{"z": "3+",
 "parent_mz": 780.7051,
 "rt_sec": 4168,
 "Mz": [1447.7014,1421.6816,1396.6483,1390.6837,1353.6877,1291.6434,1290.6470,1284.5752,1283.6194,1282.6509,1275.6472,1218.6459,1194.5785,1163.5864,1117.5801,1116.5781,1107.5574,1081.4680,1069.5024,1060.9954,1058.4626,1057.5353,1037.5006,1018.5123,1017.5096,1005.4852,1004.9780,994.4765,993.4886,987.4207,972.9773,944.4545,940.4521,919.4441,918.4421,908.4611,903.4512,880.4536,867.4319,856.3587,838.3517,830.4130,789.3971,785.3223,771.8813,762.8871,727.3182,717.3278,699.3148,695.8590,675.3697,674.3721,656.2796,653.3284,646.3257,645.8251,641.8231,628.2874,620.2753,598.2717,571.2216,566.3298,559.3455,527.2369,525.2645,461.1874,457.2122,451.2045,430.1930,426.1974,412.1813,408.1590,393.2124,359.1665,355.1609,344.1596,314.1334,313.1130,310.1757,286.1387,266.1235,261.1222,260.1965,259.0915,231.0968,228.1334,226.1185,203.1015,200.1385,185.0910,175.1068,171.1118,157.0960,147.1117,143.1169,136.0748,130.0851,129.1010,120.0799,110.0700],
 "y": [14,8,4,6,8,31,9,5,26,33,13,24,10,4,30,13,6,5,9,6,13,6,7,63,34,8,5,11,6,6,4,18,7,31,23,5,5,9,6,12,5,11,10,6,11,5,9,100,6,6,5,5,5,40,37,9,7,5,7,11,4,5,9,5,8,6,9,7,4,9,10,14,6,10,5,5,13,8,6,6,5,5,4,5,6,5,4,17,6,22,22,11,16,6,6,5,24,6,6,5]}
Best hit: TTEEFNAGHAPGAINIPYM(ox)YK (near certain)
PTMs: oxidation on M19
Elemental formula: C105H154N26O33S
Theoretical neutral mass: 2339.0892 Da
Precursor error: +1.8 ppm
Backbone bonds with an ion: 13 of 20
Protein: Rhodanese domain-containing protein (KIW84_024407, A0A9D4YGF7)
Location: 96-116
Taxon: Pisum sativum
Precursor neutral mass: 2339.093 Da
Assignments:
717.3278  y(5)
653.3284  y(5)-CH4SO
1282.6509  y(11)
1218.6459  y(11)-CH4SO
130.0851  y(1)-NH3
175.1068  a(2)
185.0910  b(2)-H2O
944.4545  y(7)
203.1015  b(2)
408.1590  int. PYM(ox)
1058.4626  b(10)
314.1334  b(3)-H2O
830.4130  y(6)
359.1665  y(5)^2
1069.5024  y(19)^2
880.4536  y(7)-CH4SO
457.2122  y(3)
1353.6877  y(12)
1005.4852  y(18)^2 13C
1037.5006  y(19)-CH4SO^2
641.8231  y(11)^2
620.2753  y(4)
940.4521  y(17)^2
120.0799  imm. F
987.4207  b(9)
310.1757  y(2)
461.1874  b(4)
147.1117  y(1)
1060.9954  y(19)-NH3^2
393.2124  y(3)-CH4SO
1057.5353  y(8)
129.1010  y(1)-H2O
266.1235  int. AGH
110.0700  imm. H
908.4611  y(17)-CH4SO^2
136.0748  imm. Y
566.3298  int. PGAINI
1004.9780  y(18)^2
1396.6483  b(14)
571.2216  int. PYM(ox)Y
972.9773  y(18)-CH4SO^2
226.1185  int. APG

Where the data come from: Derived from Lathyrus oleraceus. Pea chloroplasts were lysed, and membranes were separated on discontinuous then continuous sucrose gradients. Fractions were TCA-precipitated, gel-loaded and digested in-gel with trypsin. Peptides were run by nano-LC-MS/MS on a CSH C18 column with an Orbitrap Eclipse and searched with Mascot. Experimental condition: material: chloroplast membrane fraction; extract: sucrose gradient membrane fraction, in-gel tryptic digest. The sample was digested using trypsin. The peptides were measured on Orbitrap Eclipse.